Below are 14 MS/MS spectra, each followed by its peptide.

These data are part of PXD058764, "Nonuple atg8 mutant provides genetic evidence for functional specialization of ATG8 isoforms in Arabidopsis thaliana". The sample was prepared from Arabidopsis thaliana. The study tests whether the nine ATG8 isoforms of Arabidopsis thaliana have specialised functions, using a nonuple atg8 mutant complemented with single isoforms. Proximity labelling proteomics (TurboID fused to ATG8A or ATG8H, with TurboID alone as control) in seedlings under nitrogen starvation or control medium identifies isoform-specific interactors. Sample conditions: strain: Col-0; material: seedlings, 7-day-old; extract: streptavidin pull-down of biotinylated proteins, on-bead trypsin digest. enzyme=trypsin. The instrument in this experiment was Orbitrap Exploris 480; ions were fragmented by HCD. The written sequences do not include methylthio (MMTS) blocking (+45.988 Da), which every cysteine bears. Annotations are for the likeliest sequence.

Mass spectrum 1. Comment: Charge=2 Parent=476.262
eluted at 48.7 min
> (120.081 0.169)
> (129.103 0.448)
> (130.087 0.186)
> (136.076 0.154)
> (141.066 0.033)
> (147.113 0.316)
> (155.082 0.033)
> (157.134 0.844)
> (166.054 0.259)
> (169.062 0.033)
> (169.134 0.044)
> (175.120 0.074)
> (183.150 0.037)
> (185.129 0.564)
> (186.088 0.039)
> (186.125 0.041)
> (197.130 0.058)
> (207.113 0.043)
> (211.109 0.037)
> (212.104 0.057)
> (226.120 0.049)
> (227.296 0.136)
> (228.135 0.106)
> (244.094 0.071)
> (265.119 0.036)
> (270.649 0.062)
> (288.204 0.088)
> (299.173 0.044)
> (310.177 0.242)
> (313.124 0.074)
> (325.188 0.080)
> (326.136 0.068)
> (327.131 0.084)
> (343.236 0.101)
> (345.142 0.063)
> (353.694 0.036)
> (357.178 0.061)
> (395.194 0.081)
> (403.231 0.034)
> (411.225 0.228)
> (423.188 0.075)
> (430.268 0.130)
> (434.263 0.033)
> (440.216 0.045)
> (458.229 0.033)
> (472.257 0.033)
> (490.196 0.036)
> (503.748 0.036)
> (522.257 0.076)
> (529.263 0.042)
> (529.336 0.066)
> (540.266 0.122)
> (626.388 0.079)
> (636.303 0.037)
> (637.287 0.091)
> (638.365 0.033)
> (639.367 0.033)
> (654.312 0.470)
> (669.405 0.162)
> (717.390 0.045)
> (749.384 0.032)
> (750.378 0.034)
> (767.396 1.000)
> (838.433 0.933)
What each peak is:
147.113	y1+
310.177	y2+
411.225	y3+
540.266	y4+
654.312	y5+
767.396	y6+
838.433	y7+
185.129	b2+
129.103	y1-H2O+
130.087	y1-NH3+
522.257	y4-H2O+
636.303	y5-H2O+
637.287	y5-NH3+
749.384	y6-H2O+
157.134	a2+
228.135	int. LN
244.094	int. NE
265.119	int. TY
299.173	int. ALN
327.131	int. NET-H2O
345.142	int. NET
357.178	int. LNE
458.229	int. LNET
136.076	Y immonium
What it could be: {"LALNETYK": "99%"}

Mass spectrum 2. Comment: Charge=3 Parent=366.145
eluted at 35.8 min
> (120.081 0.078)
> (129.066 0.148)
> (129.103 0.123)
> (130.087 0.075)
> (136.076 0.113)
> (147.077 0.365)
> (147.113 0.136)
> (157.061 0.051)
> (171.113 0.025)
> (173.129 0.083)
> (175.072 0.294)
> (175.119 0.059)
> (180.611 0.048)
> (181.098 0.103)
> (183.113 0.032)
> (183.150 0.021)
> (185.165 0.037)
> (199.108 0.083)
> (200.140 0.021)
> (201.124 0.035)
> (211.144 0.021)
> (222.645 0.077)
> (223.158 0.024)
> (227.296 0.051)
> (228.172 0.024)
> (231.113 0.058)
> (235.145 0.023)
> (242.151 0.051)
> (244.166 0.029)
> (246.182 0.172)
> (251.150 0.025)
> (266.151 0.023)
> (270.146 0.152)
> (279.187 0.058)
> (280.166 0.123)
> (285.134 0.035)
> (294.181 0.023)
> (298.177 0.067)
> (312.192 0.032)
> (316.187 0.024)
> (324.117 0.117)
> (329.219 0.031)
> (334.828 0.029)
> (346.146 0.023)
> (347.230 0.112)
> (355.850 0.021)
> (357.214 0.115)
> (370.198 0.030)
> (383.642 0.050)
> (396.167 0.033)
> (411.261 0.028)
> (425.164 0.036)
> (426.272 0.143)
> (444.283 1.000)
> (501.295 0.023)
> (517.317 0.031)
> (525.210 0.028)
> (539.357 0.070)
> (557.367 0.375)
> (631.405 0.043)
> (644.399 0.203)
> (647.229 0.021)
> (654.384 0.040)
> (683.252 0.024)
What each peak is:
175.119	y1+
324.117	y2+
425.164	y3+
683.252	y5+
396.167	b3-H2O+
525.210	b4-H2O+
120.081	F immonium
What it could be: {"EFHEETCR": "90%"}

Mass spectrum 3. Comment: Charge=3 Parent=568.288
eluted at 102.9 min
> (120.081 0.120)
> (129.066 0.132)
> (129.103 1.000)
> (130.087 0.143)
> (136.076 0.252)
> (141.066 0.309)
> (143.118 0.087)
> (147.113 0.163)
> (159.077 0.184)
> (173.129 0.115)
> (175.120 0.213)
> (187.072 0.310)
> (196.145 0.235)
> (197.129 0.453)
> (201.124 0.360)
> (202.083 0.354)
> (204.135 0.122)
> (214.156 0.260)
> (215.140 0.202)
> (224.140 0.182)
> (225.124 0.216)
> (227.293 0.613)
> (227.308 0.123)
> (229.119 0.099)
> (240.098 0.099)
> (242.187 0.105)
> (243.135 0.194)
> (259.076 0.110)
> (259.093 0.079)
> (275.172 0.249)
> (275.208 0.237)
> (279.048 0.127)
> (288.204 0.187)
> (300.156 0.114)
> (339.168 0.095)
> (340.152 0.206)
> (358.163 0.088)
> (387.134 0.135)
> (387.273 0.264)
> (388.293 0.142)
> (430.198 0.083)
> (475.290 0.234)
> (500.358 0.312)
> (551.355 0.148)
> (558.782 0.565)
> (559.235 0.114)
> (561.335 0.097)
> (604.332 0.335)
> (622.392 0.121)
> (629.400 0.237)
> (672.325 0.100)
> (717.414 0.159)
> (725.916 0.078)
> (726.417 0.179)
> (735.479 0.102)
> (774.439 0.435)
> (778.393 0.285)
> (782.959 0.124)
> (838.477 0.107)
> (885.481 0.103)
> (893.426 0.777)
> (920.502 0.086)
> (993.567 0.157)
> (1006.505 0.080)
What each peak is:
147.113	y1+
204.135	y2+
275.172	y3+
475.290	y5+
604.332	y6+
717.414	y7+
774.439	y8+
202.083	b2+
430.198	b4+
559.235	b5+
672.325	b6+
129.103	y1-H2O+
130.087	y1-NH3+
What it could be: {"SNVEELEQGLESLAGK": "99%"}

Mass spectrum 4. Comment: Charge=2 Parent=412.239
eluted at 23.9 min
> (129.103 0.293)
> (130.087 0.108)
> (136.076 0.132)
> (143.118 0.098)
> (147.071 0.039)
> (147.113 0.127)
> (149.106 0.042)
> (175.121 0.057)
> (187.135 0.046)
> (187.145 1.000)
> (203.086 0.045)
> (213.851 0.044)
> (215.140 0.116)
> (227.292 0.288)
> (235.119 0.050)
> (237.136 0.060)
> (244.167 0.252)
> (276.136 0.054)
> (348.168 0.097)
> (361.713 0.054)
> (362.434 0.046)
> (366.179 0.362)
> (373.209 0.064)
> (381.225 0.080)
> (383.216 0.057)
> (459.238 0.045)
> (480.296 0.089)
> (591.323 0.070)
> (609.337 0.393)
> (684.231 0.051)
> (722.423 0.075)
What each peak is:
147.113	y1+
244.167	y2+
381.225	y3+
480.296	y4+
609.337	y5+
722.423	y6+
361.713	y6++
215.140	b2+
129.103	y1-H2O+
130.087	y1-NH3+
591.323	y5-H2O+
187.145	a2+
235.119	int. HP
237.136	int. VH
348.168	int. EVH-H2O
366.179	int. EVH
What it could be: {"TLEVHPK": "99%"}

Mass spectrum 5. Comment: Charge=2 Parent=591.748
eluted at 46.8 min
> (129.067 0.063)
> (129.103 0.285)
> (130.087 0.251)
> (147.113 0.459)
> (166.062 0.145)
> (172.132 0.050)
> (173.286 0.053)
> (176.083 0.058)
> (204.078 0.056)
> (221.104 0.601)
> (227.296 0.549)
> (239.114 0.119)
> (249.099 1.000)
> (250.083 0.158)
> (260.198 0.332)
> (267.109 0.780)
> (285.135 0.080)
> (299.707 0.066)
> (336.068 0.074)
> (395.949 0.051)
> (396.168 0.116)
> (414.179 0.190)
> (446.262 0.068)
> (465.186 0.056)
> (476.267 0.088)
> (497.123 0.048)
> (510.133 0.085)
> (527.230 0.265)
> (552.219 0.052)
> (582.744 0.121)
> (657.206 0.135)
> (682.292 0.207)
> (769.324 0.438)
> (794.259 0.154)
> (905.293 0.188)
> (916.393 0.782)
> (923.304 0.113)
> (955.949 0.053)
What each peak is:
147.113	y1+
260.198	y2+
446.262	y4+
682.292	y6+
769.324	y7+
916.393	y8+
527.230	y9++
267.109	b2+
414.179	b3+
794.259	b7+
923.304	b8+
129.103	y1-H2O+
130.087	y1-NH3+
249.099	b2-H2O+
396.168	b3-H2O+
905.293	b8-H2O+
239.114	a2+
582.744	parent-H2O++
285.135	int. HF
336.068	int. CGE
What it could be: {"EHFSSCGEIK": "99%"}

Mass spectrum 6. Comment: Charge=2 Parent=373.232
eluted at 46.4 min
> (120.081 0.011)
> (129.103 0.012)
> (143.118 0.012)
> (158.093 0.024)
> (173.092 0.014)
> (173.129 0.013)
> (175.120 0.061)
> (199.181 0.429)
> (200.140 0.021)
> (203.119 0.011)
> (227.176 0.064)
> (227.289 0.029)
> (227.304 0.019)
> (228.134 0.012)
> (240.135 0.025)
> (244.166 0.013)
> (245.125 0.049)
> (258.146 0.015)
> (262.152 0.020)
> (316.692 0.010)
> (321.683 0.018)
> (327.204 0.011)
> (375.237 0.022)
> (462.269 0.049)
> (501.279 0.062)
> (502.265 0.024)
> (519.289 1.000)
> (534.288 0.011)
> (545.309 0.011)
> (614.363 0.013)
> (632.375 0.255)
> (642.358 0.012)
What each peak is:
175.120	y1+
262.152	y2+
375.237	y3+
462.269	y4+
519.289	y5+
632.375	y6+
316.692	y6++
227.176	b2+
158.093	y1-NH3+
245.125	y2-NH3+
501.279	y5-H2O+
502.265	y5-NH3+
614.363	y6-H2O+
199.181	a2+
240.135	int. LGS-H2O
258.146	int. LGS
What it could be: {"LLGSLSR": "98%"}

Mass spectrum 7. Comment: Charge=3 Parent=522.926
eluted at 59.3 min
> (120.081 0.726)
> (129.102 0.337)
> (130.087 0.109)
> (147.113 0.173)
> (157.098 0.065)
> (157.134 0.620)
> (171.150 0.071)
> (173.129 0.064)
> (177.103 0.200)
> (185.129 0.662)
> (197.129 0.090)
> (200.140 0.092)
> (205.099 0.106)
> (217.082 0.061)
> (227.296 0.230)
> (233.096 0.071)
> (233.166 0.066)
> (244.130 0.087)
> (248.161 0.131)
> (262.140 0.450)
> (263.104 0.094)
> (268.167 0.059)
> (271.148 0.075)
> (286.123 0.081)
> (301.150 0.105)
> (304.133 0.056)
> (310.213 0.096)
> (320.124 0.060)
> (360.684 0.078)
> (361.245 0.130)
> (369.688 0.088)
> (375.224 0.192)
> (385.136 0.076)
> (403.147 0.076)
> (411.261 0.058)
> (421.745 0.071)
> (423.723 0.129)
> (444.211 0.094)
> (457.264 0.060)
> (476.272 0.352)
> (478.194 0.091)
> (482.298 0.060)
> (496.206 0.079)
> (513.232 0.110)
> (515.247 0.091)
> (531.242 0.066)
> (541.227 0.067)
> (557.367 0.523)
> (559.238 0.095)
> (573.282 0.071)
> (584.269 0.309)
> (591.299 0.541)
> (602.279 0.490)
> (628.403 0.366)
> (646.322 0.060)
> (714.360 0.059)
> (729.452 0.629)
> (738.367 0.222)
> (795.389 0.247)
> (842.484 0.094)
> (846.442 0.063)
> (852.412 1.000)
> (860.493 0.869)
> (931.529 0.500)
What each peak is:
147.113	y1+
262.140	y2+
375.224	y3+
476.272	y4+
591.299	y5+
738.367	y6+
369.688	y6++
795.389	y7+
852.412	y8+
200.140	b2+
444.211	b4+
515.247	b5+
602.279	b6+
129.102	y1-H2O+
130.087	y1-NH3+
244.130	y2-H2O+
360.684	y6-H2O++
584.269	b6-H2O+
177.103	int. GF-CO
205.099	int. GF
217.082	int. DT
263.104	int. FD
320.124	int. GFD
403.147	int. EDAS
120.081	F immonium
What it could be: {"AKEDASIGGFDTLDK": "99%"}

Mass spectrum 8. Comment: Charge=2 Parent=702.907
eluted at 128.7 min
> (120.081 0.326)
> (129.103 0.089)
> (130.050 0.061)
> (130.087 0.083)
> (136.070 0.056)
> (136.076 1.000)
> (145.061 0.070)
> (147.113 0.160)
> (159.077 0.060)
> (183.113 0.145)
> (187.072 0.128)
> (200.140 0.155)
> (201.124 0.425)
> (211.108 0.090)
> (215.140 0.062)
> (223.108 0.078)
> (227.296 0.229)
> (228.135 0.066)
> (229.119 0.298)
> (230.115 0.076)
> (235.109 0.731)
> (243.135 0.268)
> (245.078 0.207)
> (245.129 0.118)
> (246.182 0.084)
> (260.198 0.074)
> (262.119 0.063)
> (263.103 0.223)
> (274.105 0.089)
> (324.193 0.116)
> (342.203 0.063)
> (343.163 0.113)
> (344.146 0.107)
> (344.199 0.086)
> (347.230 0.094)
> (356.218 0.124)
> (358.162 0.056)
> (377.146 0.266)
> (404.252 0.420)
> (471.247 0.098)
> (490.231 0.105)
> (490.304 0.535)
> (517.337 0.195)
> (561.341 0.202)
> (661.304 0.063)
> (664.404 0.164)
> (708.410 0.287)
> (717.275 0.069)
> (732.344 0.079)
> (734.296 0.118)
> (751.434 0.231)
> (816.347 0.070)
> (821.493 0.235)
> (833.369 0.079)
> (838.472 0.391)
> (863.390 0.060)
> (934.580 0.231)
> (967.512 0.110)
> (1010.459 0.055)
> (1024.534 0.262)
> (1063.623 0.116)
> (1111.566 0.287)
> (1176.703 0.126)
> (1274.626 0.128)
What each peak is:
147.113	y1+
246.182	y2+
490.304	y4+
561.341	y5+
708.410	y6+
821.493	y7+
934.580	y8+
1063.623	y9+
1176.703	y10+
229.119	b2+
342.203	b3+
471.247	b4+
129.103	y1-H2O+
130.087	y1-NH3+
211.108	b2-H2O+
324.193	b3-H2O+
201.124	a2+
344.199	int. PFV
356.218	int. LEL
120.081	F immonium
What it could be: {"EVLELLFAPFVK": "99%"}

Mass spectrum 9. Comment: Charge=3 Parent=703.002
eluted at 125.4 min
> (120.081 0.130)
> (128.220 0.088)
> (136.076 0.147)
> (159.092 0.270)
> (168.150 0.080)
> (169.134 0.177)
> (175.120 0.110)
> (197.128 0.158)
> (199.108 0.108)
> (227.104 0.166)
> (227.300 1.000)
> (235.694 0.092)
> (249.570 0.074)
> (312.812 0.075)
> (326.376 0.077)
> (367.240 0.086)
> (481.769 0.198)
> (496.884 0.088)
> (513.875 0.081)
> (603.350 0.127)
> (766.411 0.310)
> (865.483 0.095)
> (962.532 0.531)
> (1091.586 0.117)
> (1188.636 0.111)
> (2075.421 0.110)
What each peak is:
175.120	y1+
603.350	y5+
766.411	y6+
865.483	y7+
962.532	y8+
481.769	y8++
1091.586	y9+
1188.636	y10+
169.134	int. PV-CO
197.128	int. PV
199.108	int. PE-CO
227.104	int. PE
136.076	Y immonium
159.092	W immonium
What it could be: {"LGLDCANWPEPVYSDLLR": "90%"}

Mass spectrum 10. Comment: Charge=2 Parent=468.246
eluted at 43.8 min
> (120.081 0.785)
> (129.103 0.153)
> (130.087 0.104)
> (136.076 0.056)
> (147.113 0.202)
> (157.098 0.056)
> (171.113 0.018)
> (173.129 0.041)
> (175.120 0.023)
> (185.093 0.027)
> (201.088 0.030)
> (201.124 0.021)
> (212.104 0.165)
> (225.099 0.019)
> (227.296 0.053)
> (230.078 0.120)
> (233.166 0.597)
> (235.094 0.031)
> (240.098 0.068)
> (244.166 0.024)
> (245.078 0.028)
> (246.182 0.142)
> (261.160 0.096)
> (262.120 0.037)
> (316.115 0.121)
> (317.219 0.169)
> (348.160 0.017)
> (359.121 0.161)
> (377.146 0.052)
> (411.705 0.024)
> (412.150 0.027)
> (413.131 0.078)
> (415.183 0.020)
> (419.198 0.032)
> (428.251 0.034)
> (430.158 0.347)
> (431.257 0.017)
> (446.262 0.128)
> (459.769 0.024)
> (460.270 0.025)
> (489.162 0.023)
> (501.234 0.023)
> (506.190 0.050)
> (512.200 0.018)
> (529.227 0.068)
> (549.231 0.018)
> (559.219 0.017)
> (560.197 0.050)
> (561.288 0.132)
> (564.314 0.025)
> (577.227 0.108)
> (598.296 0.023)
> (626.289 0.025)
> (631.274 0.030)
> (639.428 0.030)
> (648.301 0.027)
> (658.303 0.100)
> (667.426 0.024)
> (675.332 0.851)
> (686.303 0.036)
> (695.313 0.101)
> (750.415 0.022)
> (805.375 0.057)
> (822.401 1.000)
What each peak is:
147.113	y1+
246.182	y2+
317.219	y3+
446.262	y4+
561.288	y5+
675.332	y6+
822.401	y7+
411.705	y7++
261.160	b2+
129.103	y1-H2O+
130.087	y1-NH3+
428.251	y4-H2O+
658.303	y6-NH3+
805.375	y7-NH3+
233.166	a2+
171.113	int. AV
201.088	int. EA
230.078	int. ND
245.078	int. DE
262.120	int. FN
316.115	int. DEA
359.121	int. NDE
377.146	int. FND
415.183	int. DEAV
430.158	int. NDEA
506.190	int. FNDE
120.081	F immonium
What it could be: {"IFNDEAVK": "99%"}

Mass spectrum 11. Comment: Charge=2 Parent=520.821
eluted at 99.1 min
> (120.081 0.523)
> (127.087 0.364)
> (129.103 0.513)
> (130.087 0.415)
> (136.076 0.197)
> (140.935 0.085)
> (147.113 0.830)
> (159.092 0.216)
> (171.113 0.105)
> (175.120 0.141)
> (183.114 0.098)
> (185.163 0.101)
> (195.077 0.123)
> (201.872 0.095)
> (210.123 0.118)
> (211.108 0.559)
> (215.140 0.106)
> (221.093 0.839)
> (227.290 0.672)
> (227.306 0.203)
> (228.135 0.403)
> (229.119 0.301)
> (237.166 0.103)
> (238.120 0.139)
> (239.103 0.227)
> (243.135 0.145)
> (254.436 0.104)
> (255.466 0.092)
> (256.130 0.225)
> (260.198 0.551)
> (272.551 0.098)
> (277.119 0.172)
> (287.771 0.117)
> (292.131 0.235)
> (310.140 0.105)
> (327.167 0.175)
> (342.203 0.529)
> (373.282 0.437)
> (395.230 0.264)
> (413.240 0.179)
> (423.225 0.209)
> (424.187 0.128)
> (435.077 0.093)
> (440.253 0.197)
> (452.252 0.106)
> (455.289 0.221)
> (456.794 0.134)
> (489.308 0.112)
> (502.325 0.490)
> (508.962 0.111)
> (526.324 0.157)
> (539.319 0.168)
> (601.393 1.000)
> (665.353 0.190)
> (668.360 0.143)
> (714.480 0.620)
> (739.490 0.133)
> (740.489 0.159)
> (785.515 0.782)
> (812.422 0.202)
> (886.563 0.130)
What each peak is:
147.113	y1+
260.198	y2+
373.282	y3+
601.393	y5+
215.140	b2+
440.253	b4+
668.360	b6+
129.103	y1-H2O+
130.087	y1-NH3+
423.225	b4-NH3+
342.203	int. DIL
455.289	int. DILL
What it could be: {"TLPQDILLK": "95%"}

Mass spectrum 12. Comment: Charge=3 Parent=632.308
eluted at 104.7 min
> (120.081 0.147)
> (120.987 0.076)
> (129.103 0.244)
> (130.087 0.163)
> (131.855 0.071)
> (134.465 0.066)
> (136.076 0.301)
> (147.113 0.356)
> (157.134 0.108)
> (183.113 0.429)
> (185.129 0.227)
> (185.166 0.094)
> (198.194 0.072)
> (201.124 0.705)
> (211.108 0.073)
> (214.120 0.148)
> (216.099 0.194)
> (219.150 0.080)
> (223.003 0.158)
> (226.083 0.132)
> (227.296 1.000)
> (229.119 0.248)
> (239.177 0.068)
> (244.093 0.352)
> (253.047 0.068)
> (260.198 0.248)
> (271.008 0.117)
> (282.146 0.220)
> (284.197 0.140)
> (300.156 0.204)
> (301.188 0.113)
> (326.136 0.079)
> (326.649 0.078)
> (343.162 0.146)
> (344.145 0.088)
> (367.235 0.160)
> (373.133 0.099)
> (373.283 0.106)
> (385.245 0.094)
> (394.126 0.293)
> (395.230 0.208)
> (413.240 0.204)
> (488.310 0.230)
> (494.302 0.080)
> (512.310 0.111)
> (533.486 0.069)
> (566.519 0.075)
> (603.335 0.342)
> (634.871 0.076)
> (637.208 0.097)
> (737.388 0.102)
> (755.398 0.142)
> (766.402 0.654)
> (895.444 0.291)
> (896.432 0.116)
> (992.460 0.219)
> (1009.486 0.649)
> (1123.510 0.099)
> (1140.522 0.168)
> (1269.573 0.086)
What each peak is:
147.113	y1+
260.198	y2+
373.283	y3+
488.310	y4+
603.335	y5+
766.402	y6+
895.444	y7+
1009.486	y8+
1140.522	y9+
1269.573	y10+
229.119	b2+
300.156	b3+
413.240	b4+
512.310	b5+
755.398	b7+
129.103	y1-H2O+
130.087	y1-NH3+
992.460	y8-NH3+
1123.510	y9-NH3+
211.108	b2-H2O+
282.146	b3-H2O+
395.230	b4-H2O+
494.302	b5-H2O+
737.388	b7-H2O+
201.124	a2+
385.245	a4+
157.134	int. AL-CO
185.129	int. AL
214.120	int. VN
216.099	int. NE-CO
226.083	int. NE-H2O
244.093	int. NE
284.197	int. VAL
343.162	int. VNE
344.145	int. DDL
394.126	int. YDD
136.076	Y immonium
What it could be: {"EVALVNEMNEYDDLLK": "99%"}

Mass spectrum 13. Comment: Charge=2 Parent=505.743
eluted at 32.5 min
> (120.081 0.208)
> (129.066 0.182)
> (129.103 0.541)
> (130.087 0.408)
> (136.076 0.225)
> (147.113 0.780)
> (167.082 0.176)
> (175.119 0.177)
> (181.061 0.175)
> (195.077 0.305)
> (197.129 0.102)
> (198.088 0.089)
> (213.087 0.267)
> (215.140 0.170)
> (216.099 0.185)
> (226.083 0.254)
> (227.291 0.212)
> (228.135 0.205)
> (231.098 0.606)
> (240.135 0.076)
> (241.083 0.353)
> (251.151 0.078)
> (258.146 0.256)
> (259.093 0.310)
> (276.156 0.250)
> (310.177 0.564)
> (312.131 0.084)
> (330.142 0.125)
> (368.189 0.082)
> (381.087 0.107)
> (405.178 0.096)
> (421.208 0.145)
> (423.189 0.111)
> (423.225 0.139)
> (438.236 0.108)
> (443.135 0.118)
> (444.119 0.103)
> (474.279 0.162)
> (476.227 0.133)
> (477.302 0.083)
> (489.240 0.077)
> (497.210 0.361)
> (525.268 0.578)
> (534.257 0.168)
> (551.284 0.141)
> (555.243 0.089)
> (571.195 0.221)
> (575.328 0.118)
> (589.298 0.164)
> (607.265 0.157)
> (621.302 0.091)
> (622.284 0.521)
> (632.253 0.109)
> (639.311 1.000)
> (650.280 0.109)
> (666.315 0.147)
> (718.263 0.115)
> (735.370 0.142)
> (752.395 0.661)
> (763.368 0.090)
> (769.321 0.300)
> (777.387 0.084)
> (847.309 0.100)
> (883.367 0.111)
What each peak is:
147.113	y1+
310.177	y2+
438.236	y3+
525.268	y4+
639.311	y5+
752.395	y6+
259.093	b2+
129.103	y1-H2O+
130.087	y1-NH3+
421.208	y3-NH3+
621.302	y5-H2O+
622.284	y5-NH3+
735.370	y6-NH3+
368.189	y6-NH3++
241.083	b2-H2O+
555.243	b5-H2O+
231.098	a2+
198.088	int. SQ-H2O
216.099	int. SQ
228.135	int. LN
312.131	int. NSQ-H2O
330.142	int. NSQ
136.076	Y immonium
What it could be: {"EELNSQYK": "99%"}

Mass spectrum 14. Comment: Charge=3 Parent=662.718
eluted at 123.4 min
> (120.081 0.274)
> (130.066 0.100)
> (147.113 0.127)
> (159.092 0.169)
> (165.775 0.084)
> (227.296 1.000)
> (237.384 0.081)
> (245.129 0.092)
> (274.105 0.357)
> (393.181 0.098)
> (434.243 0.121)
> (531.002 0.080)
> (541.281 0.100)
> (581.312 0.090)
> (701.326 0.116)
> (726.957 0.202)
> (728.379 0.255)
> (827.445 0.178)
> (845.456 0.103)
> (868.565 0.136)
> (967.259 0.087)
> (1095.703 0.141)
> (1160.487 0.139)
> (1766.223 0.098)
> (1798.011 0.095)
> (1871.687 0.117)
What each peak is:
147.113	y1+
868.565	y7+
1095.703	y9+
726.957	y12++
274.105	b3+
120.081	F immonium
What it could be: {"TGDFIPFINILELRPLK": "90%"}